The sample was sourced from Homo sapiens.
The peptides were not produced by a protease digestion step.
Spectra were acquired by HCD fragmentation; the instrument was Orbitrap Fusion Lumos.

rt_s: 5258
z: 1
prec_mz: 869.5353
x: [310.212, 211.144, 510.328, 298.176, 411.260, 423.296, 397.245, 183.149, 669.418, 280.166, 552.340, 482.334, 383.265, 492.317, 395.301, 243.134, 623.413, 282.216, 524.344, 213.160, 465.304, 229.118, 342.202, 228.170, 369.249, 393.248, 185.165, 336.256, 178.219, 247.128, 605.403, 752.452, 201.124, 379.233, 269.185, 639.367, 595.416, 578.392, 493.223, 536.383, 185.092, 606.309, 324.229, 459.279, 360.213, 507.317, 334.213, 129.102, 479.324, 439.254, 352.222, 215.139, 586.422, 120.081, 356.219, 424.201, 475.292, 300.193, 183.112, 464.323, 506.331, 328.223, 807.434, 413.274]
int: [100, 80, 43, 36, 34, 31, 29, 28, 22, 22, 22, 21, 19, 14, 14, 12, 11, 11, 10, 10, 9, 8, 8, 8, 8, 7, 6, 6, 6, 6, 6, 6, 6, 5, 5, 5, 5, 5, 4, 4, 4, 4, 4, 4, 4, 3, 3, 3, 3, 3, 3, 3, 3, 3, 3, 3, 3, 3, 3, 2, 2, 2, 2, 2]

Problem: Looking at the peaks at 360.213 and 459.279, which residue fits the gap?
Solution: The gap comes to 99.066. The residue that fits is valine (V), residue mass 99.068.

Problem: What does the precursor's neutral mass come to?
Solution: 868.528 Da, the result of (m/z minus 1.00728) times 1.

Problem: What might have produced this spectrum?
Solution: LSPLVLEV (confidence 99%)

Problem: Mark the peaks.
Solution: 201.124 = b2, 229.118 = y2-H2O, 247.128 = y2, 298.176 = b3, 310.212 = int(PLV), 342.202 = y3-H2O, 360.213 = y3, 383.265 = a4, 393.248 = b4-H2O, 397.245 = int(SPLV), 411.260 = b4, 423.296 = int(PLVL), 459.279 = y4, 482.334 = a5, 492.317 = b5-H2O, 510.328 = b5, 552.340 = int(PLVLE), 595.416 = a6, 605.403 = b6-H2O, 623.413 = b6, 669.418 = y6, 752.452 = b7

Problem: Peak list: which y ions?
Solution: y2, y3, y4 and y6.

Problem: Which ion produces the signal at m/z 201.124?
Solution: The peak at m/z 201.124 is the ion b2, which here means the first 2 residues (LS), charge 1+.

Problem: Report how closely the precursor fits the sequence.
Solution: That is an error of +1.2 ppm, since the calculated m/z is 869.5342.